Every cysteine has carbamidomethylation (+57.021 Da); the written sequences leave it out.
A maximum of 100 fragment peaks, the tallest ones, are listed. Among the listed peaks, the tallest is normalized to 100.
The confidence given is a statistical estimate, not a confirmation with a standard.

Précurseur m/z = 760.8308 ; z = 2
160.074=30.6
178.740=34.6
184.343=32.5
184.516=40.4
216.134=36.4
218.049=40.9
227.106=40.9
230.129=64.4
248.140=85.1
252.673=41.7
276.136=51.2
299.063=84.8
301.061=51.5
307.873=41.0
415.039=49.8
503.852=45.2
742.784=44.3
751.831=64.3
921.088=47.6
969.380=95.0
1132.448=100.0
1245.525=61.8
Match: QFIYDDNEFSDK (fairly high, 90%)
Molecular formula: C68H93N15O25
Calculated mass: 1519.6467 Da
Precursor error: +0.2 ppm
Intensity explained: 39%
Source protein: Uncharacterized protein (PBANKA_1365100, A0A509AYN3)
Location: 501-512
Precursor neutral mass: 1519.647 Da
Residues the ladder does not order: Q1-F2, D5-K12
Interpreted peaks: a2 248.140 | b2 276.136 | p-H2O++ 751.831 | y8 969.380 | y9 1132.448 | y10 1245.525

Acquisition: This sample is of Plasmodium berghei ANKA origin. The sample: strain: ANKA. Protease used: trypsin. Analysis was carried out on Orbitrap Fusion Lumos.